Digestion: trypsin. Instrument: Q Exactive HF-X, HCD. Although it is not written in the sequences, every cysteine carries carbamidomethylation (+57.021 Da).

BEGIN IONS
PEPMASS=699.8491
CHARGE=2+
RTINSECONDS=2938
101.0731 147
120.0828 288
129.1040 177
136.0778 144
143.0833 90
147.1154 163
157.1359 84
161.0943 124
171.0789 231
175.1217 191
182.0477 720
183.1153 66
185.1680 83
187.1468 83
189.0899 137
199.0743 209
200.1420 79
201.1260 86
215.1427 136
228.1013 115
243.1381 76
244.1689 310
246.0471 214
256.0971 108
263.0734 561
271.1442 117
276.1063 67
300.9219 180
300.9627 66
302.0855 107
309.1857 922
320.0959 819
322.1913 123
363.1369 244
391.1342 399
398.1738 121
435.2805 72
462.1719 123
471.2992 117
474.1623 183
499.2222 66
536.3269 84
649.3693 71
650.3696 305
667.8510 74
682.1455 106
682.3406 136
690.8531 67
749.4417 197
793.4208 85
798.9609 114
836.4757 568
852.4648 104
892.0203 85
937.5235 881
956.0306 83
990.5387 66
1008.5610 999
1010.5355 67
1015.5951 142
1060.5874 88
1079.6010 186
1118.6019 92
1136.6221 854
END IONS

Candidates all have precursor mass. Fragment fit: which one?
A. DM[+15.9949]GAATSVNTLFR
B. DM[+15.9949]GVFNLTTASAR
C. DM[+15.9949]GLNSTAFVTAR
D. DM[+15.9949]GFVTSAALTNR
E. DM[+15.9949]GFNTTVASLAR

(A)
Matching the b and y ions to the spectrum gives 14 for A, 5 for B, 6 for C, 5 for D and 5 for E.

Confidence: very strong, 99%
Ions assigned: y1 at 175.12, y2 at 322.19, y3 at 435.28, y4 at 536.33, y5 at 650.37, y6 at 749.44, y7 at 836.48, y8 at 937.52, y9 at 1008.56, y10 at 1079.60, y11 at 1136.62, b2 at 263.07, b3 at 320.10, b4 at 391.13, b5 at 462.17, y11-H2O at 1118.60, b2-CH4SO at 199.07, b3-CH4SO at 256.10, b3-H2O at 302.09, b5-CH4SO at 398.17, b6-CH4SO at 499.22, a4 at 363.14, precursor-CH4SO++ at 667.85, internal-AA at 143.08, internal-TS-CO at 161.09, internal-TS-H2O at 171.08, internal-TL-CO at 187.15, internal-TS at 189.09, internal-TL at 215.14, internal-M[+15.9949]GA at 276.11, imm. F at 120.08